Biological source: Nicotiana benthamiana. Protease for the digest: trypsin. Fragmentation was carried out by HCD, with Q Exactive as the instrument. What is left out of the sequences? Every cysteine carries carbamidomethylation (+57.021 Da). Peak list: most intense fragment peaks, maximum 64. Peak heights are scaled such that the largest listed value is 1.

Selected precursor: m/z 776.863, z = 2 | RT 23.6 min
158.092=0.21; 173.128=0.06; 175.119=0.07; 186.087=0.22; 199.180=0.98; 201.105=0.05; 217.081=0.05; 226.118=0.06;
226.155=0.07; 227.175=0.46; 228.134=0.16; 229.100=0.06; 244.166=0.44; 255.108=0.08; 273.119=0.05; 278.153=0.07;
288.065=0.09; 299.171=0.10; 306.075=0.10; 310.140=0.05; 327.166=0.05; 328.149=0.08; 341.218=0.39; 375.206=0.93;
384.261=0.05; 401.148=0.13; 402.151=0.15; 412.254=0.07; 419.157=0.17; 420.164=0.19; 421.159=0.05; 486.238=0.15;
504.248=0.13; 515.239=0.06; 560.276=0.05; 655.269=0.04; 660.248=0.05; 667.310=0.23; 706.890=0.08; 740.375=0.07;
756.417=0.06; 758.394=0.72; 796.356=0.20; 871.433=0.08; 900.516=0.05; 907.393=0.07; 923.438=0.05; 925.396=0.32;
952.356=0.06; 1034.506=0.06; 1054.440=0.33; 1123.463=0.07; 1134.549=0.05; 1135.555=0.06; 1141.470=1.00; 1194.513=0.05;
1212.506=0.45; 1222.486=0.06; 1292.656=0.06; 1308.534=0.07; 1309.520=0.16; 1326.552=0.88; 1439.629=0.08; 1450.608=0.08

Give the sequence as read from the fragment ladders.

From precursor m/z 776.863 and charge 2+, the neutral mass comes to 1551.711 Da.

y ladder, starting at 19.018 for water plus a proton, read from the C-terminus:
y2 278.153: +259.135 = a gap, perhaps K + M
y3 375.206: +97.053 = P
y4 504.248: +129.042 = E
y5 667.310: +163.062 = Y
y6 796.356: +129.046 = E
y7 925.396: +129.040 = E
y8 1054.440: +129.044 = E
y9 1141.470: +87.030 = S
y10 1212.506: +71.036 = A
y11 1326.552: +114.046 = N
y12 1439.629: +113.077 = L/I
What remains between the final y ion and the whole peptide (MH+)? 113.09 = L/I

Start at 1.007 (a proton) and follow the b series from the N-terminus:
b2 227.175: +226.168 = maybe L/I + L/I
b3 341.218: +114.043 = N
b4 412.254: +71.036 = A

Putting the steps together: LLNASEEEYEP<gap 259.135>. This is not a full sequence. Mass does not tell L from I, so L stands for either.

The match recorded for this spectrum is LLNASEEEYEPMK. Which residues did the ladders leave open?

259.135 Da is MK, whose residues add up to 259.135.
Peptide mass: 1551.713 Da (calculated).

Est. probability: 99%
Peak annotations:
internal NA-CO: 158.092
internal NA: 186.087
a2: 199.180
internal PM-CO: 201.105
internal SE: 217.081
b2: 227.175
internal LN: 228.134
internal PM: 229.100
internal NAS-H2O: 255.108
internal NAS: 273.119
y2: 278.153
internal LNA: 299.171
b3: 341.218
y3: 375.206
a4: 384.261
b4: 412.254
y4-H2O: 486.238
y4: 504.248
y11-NH3++: 655.269
y5: 667.310
y6: 796.356
y7-H2O: 907.393
y7: 925.396
y8: 1054.440
y9-H2O: 1123.463
y9: 1141.470
y10: 1212.506
y11-H2O: 1308.534
y11-NH3: 1309.520
y11: 1326.552
y12: 1439.629